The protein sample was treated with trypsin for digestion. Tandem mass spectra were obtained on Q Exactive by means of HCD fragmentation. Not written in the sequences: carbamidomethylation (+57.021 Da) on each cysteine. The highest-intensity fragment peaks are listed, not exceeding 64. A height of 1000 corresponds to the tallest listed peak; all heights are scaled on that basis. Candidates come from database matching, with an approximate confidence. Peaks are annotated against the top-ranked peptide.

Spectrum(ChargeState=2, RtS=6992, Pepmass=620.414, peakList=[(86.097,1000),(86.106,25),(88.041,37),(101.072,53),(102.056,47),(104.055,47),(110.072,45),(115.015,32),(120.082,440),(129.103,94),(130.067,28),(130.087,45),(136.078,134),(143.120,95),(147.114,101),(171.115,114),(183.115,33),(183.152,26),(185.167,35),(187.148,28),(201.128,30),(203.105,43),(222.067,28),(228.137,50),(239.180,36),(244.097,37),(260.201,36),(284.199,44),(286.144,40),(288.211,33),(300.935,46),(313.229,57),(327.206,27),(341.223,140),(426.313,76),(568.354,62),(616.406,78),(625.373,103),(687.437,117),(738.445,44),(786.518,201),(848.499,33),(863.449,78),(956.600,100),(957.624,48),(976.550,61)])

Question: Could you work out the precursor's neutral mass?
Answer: 1238.813 Da, from (m/z − 1.00728) × 2.

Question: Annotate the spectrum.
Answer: 147.114 [y_1], 616.406 [y_6], 687.437 [y_7], 786.518 [y_8], 956.600 [y_10], 171.115 [b_2], 284.199 [b_3], 341.223 [b_4], 129.103 [y_1-H2O], 130.087 [y_1-NH3], 143.120 [a_2], 228.137 [internal GLG], 86.097 [L/I immonium]

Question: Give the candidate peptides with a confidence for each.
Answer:
- LGLGIVAGSLLVK, 99%